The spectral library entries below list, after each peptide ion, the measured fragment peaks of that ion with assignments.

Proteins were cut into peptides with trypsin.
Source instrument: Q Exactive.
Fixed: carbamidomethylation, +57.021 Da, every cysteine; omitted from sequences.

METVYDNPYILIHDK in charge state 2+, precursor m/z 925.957
mz 104.0535; i 357; ann immonium M
mz 110.0720; i 319; ann immonium H
mz 129.1027; i 141; ann y1-H2O
mz 136.0762; i 433; ann immonium Y
mz 147.1131; i 137; ann y1
mz 159.0768; i 239
mz 173.0925; i 76
mz 173.1291; i 414; ann internal-TV-CO
mz 188.0747; i 213
mz 199.0720; i 90
mz 201.1241; i 180; ann internal-TV
mz 213.0875; i 204; ann internal-ET-H2O
mz 217.0826; i 160
mz 231.0984; i 79; ann internal-ET
mz 233.0957; i 513; ann a2
mz 233.1290; i 117; ann internal-PY-CO
mz 234.1461; i 184
mz 242.1145; i 78
mz 251.1505; i 109; ann internal-IH
mz 253.0941; i 476; ann internal-HD
mz 261.0910; i 999; ann b2
mz 261.1235; i 220; ann internal-PY
mz 262.1407; i 264; ann y2
mz 270.1088; i 236
mz 276.0662; i 77
mz 288.1194; i 154
mz 300.1210; i 114
mz 312.1566; i 115
mz 318.1159; i 104
mz 334.1423; i 86; ann a3
mz 344.1281; i 922; ann b3-H2O
mz 350.1351; i 90
mz 362.1390; i 696; ann b3
mz 364.2348; i 109; ann internal-LIH
mz 365.1878; i 132
mz 373.1362; i 281
mz 374.2085; i 288; ann internal-PYI
mz 381.1886; i 105; ann y3-H2O
mz 393.1401; i 108; ann internal-YDN
mz 399.2001; i 865; ann y3
mz 415.2028; i 140
mz 423.1351; i 85
mz 443.1959; i 139; ann b4-H2O
mz 480.2142; i 140
mz 487.2924; i 206; ann internal-PYIL
mz 490.1953; i 144; ann internal-YDNP
mz 512.2833; i 327; ann y4
mz 551.2506; i 192
mz 603.2811; i 87
mz 625.3671; i 394; ann y5
mz 714.3133; i 173
mz 716.3612; i 76
mz 738.4526; i 153; ann y6
mz 766.3405; i 77
mz 785.3563; i 102
mz 852.4619; i 83
mz 932.4230; i 97
mz 998.5728; i 418; ann y8
mz 1047.4535; i 76
mz 1112.6162; i 139; ann y9
mz 1207.4755; i 92
mz 1227.6372; i 85; ann y10
mz 1278.5173; i 100
mz 1390.7153; i 125; ann y11
ID confidence: 0.99

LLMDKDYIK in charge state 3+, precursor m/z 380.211
mz 101.1076; i 24; ann immonium K
mz 104.0533; i 712; ann immonium M
mz 112.1080; i 26
mz 120.0807; i 120
mz 124.1125; i 153
mz 129.1027; i 986; ann y1-H2O
mz 130.0866; i 685; ann y1-NH3
mz 136.0759; i 237; ann immonium Y
mz 143.1182; i 37
mz 147.1131; i 847; ann y1
mz 157.1339; i 305
mz 169.1337; i 999
mz 174.0587; i 34
mz 185.1289; i 37
mz 185.1653; i 25
mz 199.1810; i 695; ann a2
mz 201.0702; i 44
mz 209.0919; i 112
mz 214.1189; i 177
mz 217.1370; i 388
mz 219.0790; i 57; ann internal-MD-CO
mz 226.1185; i 207
mz 227.1747; i 61; ann b2
mz 244.1295; i 261; ann internal-DK
mz 247.0750; i 90; ann internal-MD
mz 249.1600; i 151
mz 251.1037; i 189; ann internal-DY-CO
mz 260.1966; i 273; ann y2
mz 272.1245; i 74
mz 277.1512; i 41
mz 279.0974; i 222; ann internal-DY
mz 313.1865; i 67
mz 341.1460; i 134
mz 359.1569; i 308; ann internal-DKD
mz 375.1680; i 51; ann internal-MDK
mz 392.1808; i 56; ann internal-DYI
mz 407.1926; i 85; ann internal-KDY
mz 423.2623; i 223; ann y3
mz 435.1890; i 100
mz 472.1841; i 86
mz 475.2556; i 27
mz 490.1971; i 192; ann internal-MDKD
mz 494.2245; i 173
mz 505.1910; i 28
mz 513.7750; i 27
mz 520.2764; i 48; ann y4-H2O
mz 522.1531; i 23
mz 522.2208; i 320; ann internal-DKDY
mz 538.2877; i 311; ann y4
mz 548.2697; i 50
mz 573.3739; i 58
mz 603.2811; i 54
mz 607.3096; i 67
mz 617.2813; i 35
mz 625.2643; i 68
mz 635.3008; i 96
mz 653.2562; i 254
mz 666.3823; i 295; ann y5
mz 722.3229; i 29
mz 766.3389; i 178
mz 781.4122; i 909; ann y6
mz 783.4086; i 44
mz 912.4426; i 567; ann y7
mz 914.4336; i 50
ID confidence: 0.99

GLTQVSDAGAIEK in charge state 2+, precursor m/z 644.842
mz 119.0801; i 433
mz 127.6081; i 100
mz 128.5955; i 106
mz 129.1032; i 207; ann y1-H2O
mz 130.0865; i 132; ann y1-NH3
mz 143.1185; i 978; ann a2
mz 169.1623; i 110
mz 171.1128; i 297; ann b2
mz 173.9402; i 100
mz 195.0759; i 128
mz 208.5598; i 109
mz 214.8235; i 133
mz 215.1379; i 197; ann internal-LT
mz 230.1144; i 999; ann internal-TQ
mz 243.1340; i 243; ann internal-IE
mz 254.1508; i 190; ann b3-H2O
mz 258.1439; i 329; ann y2-H2O
mz 271.1744; i 190
mz 272.1621; i 138; ann b3
mz 384.1501; i 170
mz 402.1617; i 452
mz 443.3735; i 395
mz 588.3346; i 313; ann y6
mz 703.3483; i 157
mz 766.3441; i 188
mz 790.3911; i 939; ann y8
mz 844.7675; i 256
mz 889.4641; i 470; ann y9
ID confidence: 0.99